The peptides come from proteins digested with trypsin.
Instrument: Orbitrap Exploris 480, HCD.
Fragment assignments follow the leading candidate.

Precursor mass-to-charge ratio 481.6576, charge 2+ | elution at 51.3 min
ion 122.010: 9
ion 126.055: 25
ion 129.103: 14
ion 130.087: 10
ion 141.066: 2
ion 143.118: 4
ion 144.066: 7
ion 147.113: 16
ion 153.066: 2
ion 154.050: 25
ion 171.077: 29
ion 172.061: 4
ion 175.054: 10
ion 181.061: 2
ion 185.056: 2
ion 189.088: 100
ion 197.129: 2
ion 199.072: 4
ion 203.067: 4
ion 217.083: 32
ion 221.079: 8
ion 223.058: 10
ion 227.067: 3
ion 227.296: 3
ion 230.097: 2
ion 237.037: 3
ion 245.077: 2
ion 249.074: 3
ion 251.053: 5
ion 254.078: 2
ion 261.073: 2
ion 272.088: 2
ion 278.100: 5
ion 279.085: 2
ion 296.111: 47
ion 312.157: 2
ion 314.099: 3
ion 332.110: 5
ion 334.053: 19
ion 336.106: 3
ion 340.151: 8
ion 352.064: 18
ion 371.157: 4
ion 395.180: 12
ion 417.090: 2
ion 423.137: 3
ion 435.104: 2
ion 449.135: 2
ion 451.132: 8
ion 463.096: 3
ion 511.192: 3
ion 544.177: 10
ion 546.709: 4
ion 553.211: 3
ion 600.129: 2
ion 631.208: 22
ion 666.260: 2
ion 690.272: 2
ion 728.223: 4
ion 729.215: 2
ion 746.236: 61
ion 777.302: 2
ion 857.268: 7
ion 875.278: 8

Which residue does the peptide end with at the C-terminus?
K, lysine.

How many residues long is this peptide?
Residues: 8.

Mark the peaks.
{"147.11": "y1+", "296.11": "y2+", "395.18": "y3+", "544.18": "y4+", "631.21": "y5+", "746.24": "y6+", "875.28": "y7+", "217.08": "b2+", "332.11": "b3+", "129.10": "y1-H2O+", "130.09": "y1-NH3+", "278.10": "y2-H2O+", "279.09": "y2-NH3+", "728.22": "y6-H2O+", "729.22": "y6-NH3+", "857.27": "y7-H2O+", "199.07": "b2-H2O+", "314.10": "b3-H2O+", "189.09": "a2+", "185.06": "int DS-H2O", "203.07": "int DS", "221.08": "int C(+45.99)V-CO", "227.07": "int ED-H2O", "237.04": "int SC(+45.99)", "245.08": "int ED", "249.07": "int C(+45.99)V", "334.05": "int DSC(+45.99)-H2O", "336.11": "int SC(+45.99)V", "352.06": "int DSC(+45.99)", "451.13": "int DSC(+45.99)V"}

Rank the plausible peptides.
  SEDSC(+45.99)VC(+45.99)K (confidence 0.99)

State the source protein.
AT4G23670 protein (At4g23670, Q9SUR0), residues 108 to 115; number of other genes with the same peptide: 1.

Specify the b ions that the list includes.
b2 and b3.